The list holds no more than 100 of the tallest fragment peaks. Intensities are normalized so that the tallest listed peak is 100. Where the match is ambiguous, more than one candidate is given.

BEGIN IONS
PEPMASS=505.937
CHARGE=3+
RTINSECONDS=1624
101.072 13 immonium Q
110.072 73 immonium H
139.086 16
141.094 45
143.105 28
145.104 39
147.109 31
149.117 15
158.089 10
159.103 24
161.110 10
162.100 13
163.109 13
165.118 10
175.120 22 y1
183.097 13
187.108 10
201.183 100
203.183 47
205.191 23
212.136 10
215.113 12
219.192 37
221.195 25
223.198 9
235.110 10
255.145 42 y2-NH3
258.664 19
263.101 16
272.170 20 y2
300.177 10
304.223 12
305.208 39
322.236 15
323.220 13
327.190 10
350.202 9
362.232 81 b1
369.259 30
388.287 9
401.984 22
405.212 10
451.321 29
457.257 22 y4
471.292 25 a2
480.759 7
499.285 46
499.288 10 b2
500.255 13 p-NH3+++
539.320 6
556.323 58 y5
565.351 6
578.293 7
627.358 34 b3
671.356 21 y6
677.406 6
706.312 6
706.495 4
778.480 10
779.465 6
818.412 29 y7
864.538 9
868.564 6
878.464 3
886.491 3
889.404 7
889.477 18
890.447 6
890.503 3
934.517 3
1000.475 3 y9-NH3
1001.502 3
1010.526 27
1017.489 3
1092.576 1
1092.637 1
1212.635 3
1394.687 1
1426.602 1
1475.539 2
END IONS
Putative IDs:
1. [iTRAQ8plex]-GHQAFDVGQPR - high, 99%
Modified residues: an iTRAQ 8-plex tag on the N-terminus
Theoretical neutral mass: 1514.7897 Da
Share of listed intensity explained: 32%
Bonds covered: 9 of 10
Protein match: Cation-independent mannose-6-phosphate receptor (IGF2R, P11717)
Protein's organism: Homo sapiens
Neutral mass: 1514.789 Da

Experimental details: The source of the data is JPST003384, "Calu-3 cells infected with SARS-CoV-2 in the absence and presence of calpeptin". Source species: Homo sapiens. Cell lysate proteins digested and fractionated (apparently cation exchange, CEX fractions); 85 min LC gradient on a TripleTOF 5600. Sample conditions: strain: Calu-3; material: cells. Cleavage enzyme: trypsin. The instrument in this experiment was TripleTOF 5600.